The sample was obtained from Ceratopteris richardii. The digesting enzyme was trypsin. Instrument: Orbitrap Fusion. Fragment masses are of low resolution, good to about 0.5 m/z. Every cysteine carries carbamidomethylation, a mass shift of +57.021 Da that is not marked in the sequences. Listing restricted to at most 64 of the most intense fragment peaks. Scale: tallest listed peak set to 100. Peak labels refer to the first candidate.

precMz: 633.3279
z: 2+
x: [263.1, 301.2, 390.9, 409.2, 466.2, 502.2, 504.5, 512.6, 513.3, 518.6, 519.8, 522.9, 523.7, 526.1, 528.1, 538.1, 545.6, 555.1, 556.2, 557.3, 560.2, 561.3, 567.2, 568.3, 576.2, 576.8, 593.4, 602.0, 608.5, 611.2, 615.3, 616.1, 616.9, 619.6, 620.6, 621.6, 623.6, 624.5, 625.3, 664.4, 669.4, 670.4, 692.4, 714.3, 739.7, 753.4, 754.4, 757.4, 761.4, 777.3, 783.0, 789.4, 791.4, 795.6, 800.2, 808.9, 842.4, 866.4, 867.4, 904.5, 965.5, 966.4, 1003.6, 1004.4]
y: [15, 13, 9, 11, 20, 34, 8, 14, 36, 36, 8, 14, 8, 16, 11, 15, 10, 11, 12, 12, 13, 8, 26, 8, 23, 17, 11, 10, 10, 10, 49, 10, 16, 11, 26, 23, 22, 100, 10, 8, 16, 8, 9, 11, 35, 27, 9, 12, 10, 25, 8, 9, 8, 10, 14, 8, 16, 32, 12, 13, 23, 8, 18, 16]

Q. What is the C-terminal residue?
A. R (arginine).

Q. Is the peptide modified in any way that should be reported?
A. None.

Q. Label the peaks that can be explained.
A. 301.2 is b(3); 409.2 is y(3); 466.2 is y(4); 513.3 is b(5); 567.2 is y(5); 568.3 is y(5) isotope; 611.2 is b(6)-NH3; 624.5 is p-H2O++; 753.4 is y(7); 754.4 is y(7) isotope; 800.2 is b(8); 866.4 is y(8); 867.4 is y(8) isotope; 965.5 is y(9); 966.4 is y(9) isotope

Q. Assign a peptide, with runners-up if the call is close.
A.
* SNVVLDATGFSR, probability 0.99

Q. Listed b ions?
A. b3, b5 and b8.

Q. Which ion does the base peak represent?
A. Peak m/z 624.5 -> p-H2O++: the whole peptide after loss of water.

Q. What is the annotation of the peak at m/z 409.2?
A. Ion y(3) is the peak at m/z 409.2: the last 3 residues (FSR), charge 1+.